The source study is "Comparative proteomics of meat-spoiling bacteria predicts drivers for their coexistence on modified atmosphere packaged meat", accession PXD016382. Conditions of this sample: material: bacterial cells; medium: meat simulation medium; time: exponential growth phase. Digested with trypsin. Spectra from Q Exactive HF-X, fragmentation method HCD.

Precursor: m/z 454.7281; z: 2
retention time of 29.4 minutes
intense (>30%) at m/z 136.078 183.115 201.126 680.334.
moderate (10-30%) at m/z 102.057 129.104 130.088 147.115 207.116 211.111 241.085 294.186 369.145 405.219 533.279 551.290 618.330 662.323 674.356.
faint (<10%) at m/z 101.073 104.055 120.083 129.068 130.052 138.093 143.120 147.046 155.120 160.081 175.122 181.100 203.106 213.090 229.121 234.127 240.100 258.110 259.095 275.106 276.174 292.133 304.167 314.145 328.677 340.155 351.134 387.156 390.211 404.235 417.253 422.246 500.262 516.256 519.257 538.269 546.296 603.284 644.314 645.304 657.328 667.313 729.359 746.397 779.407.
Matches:
1) EVEEQFK: 99%
Mods: none | Calculated mass: 907.4287 Da | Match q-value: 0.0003 | Measured neutral mass: 907.442 Da | Residues whose order the peaks leave open: none
Labelled peaks: immonium Q at 101.073 | a1 at 102.057 | immonium F at 120.083 | y1-H2O at 129.104 | y1-NH3 at 130.088 | y1 at 147.115 | a2 at 201.126 | b2-H2O at 211.111 | b2 at 229.121 | internal EQ-H2O at 240.100 | internal EE-H2O at 241.085 | internal EQ at 258.110 | internal EE at 259.095 | y2-H2O at 276.174 | y2 at 294.186 | b3-H2O at 340.155 | internal EEQ-H2O at 369.145 | internal EEQ at 387.156 | y3-H2O at 404.235 | y3-NH3 at 405.219 | y3 at 422.246 | y4-H2O at 533.279 | y4 at 551.290 | y5-H2O at 662.323 | y5 at 680.334 | y6 at 779.407